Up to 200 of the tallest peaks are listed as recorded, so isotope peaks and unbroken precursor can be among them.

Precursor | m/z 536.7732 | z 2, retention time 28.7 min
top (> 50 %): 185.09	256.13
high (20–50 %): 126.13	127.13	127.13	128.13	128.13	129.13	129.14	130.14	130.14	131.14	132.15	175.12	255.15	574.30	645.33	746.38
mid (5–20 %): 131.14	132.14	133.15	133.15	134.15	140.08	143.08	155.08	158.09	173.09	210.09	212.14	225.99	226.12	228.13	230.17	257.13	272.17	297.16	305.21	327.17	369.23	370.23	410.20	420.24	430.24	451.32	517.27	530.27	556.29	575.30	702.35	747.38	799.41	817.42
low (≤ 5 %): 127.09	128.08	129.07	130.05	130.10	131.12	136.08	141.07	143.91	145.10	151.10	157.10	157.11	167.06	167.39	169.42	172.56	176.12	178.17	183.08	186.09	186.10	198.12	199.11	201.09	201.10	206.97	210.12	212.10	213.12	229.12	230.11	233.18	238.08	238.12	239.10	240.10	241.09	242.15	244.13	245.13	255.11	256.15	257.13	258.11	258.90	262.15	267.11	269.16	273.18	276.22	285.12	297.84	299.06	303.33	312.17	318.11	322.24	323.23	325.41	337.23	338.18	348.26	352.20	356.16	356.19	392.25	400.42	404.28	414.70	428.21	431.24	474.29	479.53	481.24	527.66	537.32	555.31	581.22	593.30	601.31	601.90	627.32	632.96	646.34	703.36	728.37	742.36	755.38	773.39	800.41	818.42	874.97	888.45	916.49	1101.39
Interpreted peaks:
175.12	y1+ +R
272.17	y2+ +P
430.24	y4+ +GT
517.27	y5+ +S
574.30	y6+ +G
645.33	y7+ +A
746.38	y8+ +T
817.42	y9+ +A
888.45	y10+ +A
185.09	b2+ +[Acetyl]-AA
256.13	b3+ +A
327.17	b4+ +A
428.21	b5+ +T
157.11	y1-H2O+
158.09	y1-NH3+
255.15	y2-NH3+
356.19	y3-NH3+
556.29	y6-H2O+
627.32	y7-H2O+
728.37	y8-H2O+
799.41	y9-H2O+
238.12	b3-H2O+
410.20	b5-H2O+
481.24	b6-H2O+
157.10	a2+
228.13	a3+
129.07	int(AG)
143.08	int(AA)
145.10	int(AT-CO)
155.08	int(AT-H2O)
173.09	int(AT)
199.11	int(TP)
212.10	int(TAG-H2O)
226.12	int(AAT-H2O)
230.11	int(TAG)
244.13	int(AAT)
126.13	reporter ion
127.13	reporter ion
127.13	reporter ion
128.13	reporter ion
128.13	reporter ion
129.13	reporter ion
129.14	reporter ion
130.14	reporter ion
130.14	reporter ion
131.14	reporter ion
131.14	reporter ion
132.14	reporter ion
132.15	reporter ion
133.15	reporter ion
133.15	reporter ion
134.15	reporter ion
176.12	y1+ isotope
186.10	b2+ isotope
256.15	y2-NH3+ isotope
257.13	b3+ isotope
273.18	y2+ isotope
431.24	y4+ isotope
575.30	y6+ isotope
646.34	y7+ isotope
747.38	y8+ isotope
800.41	y9-H2O+ isotope
818.42	y9+ isotope
Ranked matches: {"[Acetyl]-AAAATAGSGTPR": 0.99}
Elemental formula: C43H73N15O17
Theoretical neutral mass: 1071.5309 Da
Error: +0.9 ppm
Share of listed intensity explained: 81%
Backbone bonds with an ion: 9 of 11
Protein match: DNA polymerase epsilon 4, accessory subunit (Pole4, A0ABK0L8D4)
Residues: 2-13

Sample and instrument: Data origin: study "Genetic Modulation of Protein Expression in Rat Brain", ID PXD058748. Origin (species): Rattus norvegicus. Sample details: material: whole brain. The digest was prepared with trypsin. Fragmentation was carried out by HCD, with Orbitrap Fusion as the instrument.